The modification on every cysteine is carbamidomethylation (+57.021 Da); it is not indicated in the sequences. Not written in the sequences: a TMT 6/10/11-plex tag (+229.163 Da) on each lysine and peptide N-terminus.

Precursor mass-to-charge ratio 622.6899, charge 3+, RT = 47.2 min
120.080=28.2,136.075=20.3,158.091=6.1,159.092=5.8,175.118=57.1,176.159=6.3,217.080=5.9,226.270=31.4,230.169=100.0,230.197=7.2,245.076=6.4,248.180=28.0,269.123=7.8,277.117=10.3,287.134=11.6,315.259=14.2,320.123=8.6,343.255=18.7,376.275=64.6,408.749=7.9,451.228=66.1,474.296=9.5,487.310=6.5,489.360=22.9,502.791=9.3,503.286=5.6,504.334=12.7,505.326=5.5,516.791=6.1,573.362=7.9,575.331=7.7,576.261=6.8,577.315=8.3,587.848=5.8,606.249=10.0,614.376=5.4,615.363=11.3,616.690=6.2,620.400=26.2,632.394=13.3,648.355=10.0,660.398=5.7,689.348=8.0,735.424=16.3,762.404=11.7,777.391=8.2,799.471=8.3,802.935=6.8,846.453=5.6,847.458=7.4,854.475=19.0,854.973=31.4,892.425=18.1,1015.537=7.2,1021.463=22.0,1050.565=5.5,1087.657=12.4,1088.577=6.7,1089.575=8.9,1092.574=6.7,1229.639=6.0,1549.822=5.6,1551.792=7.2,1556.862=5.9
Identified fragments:
- 376.28: y1
- 489.36: y2
- 620.40: y3
- 735.42: y4
- 1050.57: y7
- 762.40: y11²⁺
- 343.26: b1
- 474.30: b2
- 573.36: b3
- 660.40: b4
- 408.75: b5²⁺
- 516.79: b7²⁺
- 689.35: b10²⁺
- 799.47: b5-NH3
- 1015.54: b7-NH3
- 1229.64: b9-NH3
- 315.26: a1
- 616.69: prec-H2O³⁺
- 230.17: whole tag
Candidate peptides: {"IMVSRSEVDMLK": "99%"}
PTMs: only the fixed ones
Elemental formula: C75[13C]8H146N18[15N]2O23S2
Calculated mass: 1865.0520 Da
Matched intensity: 37%
Measured neutral mass: 1865.048 Da
Stretches of unproven order: S6-E7

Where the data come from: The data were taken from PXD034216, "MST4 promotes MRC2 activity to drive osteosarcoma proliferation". Sample origin: Homo sapiens. Conditions of this sample: strain: SaOS-2; material: osteosarcoma cells; tmt mix: MST4 overexpression and empty vector control, three replicates each. Protease for the digest: trypsin. Instrument and fragmentation method: Orbitrap Fusion, HCD.